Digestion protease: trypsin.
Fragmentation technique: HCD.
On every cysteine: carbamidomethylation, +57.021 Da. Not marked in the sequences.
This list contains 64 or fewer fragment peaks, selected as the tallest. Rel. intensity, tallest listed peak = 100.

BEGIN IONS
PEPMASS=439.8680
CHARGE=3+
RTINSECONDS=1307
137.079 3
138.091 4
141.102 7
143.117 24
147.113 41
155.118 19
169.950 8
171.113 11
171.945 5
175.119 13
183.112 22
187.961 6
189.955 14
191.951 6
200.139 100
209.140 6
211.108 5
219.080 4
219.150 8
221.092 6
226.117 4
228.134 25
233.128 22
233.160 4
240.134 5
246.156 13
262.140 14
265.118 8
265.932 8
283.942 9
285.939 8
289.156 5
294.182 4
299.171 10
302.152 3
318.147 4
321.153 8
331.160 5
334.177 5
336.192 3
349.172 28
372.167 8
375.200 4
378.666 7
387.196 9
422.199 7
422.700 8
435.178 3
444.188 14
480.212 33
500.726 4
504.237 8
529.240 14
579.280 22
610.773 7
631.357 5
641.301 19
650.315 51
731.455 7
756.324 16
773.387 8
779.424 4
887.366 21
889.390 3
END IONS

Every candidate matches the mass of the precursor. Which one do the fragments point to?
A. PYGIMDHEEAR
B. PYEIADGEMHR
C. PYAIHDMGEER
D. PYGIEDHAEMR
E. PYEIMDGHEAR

A, sequence PYGIMDHEEAR. Ion types: b and y; matched: 14 for A, 3 for B, 4 for C, 7 for D and 5 for E.

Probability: 99%
Annotated peaks: y_1 at 175.119, y_2 at 246.156, y_3 at 375.200, y_4 at 504.237, y_5 at 641.301, y_5^2 at 321.153, y_6 at 756.324, y_6^2 at 378.666, y_7 at 887.366, y_7^2 at 444.188, y_8^2 at 500.726, y_9^2 at 529.240, y_10^2 at 610.773, b_3 at 318.147, y_7-H2O^2 at 435.178, a_2 at 233.128, internal GIM at 302.152, internal YGI at 334.177